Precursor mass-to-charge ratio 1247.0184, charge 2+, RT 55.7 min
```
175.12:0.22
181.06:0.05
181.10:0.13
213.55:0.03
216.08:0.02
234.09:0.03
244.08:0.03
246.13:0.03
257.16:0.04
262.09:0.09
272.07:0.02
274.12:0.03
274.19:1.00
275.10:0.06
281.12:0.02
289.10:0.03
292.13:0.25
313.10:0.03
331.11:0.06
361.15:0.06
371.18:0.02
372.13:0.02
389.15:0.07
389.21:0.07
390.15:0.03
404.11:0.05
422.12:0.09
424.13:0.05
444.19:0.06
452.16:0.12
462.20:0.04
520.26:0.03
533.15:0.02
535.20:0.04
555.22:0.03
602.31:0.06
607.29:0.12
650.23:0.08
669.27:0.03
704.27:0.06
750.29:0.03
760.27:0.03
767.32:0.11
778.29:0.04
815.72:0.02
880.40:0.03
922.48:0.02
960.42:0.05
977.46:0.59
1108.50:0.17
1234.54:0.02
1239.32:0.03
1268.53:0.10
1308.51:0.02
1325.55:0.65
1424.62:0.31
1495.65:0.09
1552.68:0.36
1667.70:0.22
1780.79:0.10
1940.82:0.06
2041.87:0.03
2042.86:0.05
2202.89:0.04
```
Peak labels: 175.12 is y(1); 274.19 is y(2); 389.21 is y(3); 520.26 is y(4); 607.29 is y(5); 767.32 is y(6); 880.40 is y(7); 977.46 is y(8); 1108.50 is y(9); 1268.53 is y(10); 1325.55 is y(11); 1424.62 is y(12); 1495.65 is y(13); 1552.68 is y(14); 1667.70 is y(15); 1780.79 is y(16); 1940.82 is y(17); 2041.87 is y(18); 292.13 is b(2); 452.16 is b(3); 257.16 is y(2)-NH3; 750.29 is y(6)-NH3; 960.42 is y(8)-NH3; 1308.51 is y(11)-NH3; 274.12 is b(2)-H2O; 275.10 is b(2)-NH3; 535.20 is b(4)-H2O; 234.09 is internal-C[Carbamidomethyl]T-CO; 244.08 is internal-C[Carbamidomethyl]T-H2O; 262.09 is internal-C[Carbamidomethyl]T; 289.10 is internal-QC[Carbamidomethyl]; 361.15 is internal-LC[Carbamidomethyl]S; 371.18 is internal-PLC[Carbamidomethyl]; 372.13 is internal-QC[Carbamidomethyl]T-H2O; 389.15 is internal-C[Carbamidomethyl]LD; 390.15 is internal-QC[Carbamidomethyl]T; 404.11 is internal-C[Carbamidomethyl]TC[Carbamidomethyl]-H2O; 422.12 is internal-C[Carbamidomethyl]TC[Carbamidomethyl]; 704.27 is internal-PLC[Carbamidomethyl]SMD; 2042.86 is y(18) iso1
Call: YQC[Carbamidomethyl]TC[Carbamidomethyl]LDGAVGC[Carbamidomethyl]MPLC[Carbamidomethyl]SMDVR, 99%
Mods: carbamidomethylation on C3, carbamidomethylation on C5, carbamidomethylation on C12 and carbamidomethylation on C16
Elemental formula: C99H161N29O34S6
Protein: CCN family member 2 (CCN2, P29279)
Residues: 122-142
Taxon: Homo sapiens
Stretches of unproven order: Y1-Q2

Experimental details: The sample material stems from Homo sapiens. The study asks how knockdown of the Rho GTPase-activating protein srGAP1 changes the proteins secreted by MDA-MB-231 breast cancer cells, in relation to metastasis. Conditioned media from control and srGAP1 shRNA knockdown cells were compared by label-free proteomics, with three biological replicates each measured in technical duplicate. Sample conditions: strain: MDA-MB-231; material: conditioned medium (secretome); health: breast cancer; time: 48 h conditioning. Peptides were produced with trypsin as the protease. The mass spectrometer was Q Exactive HF.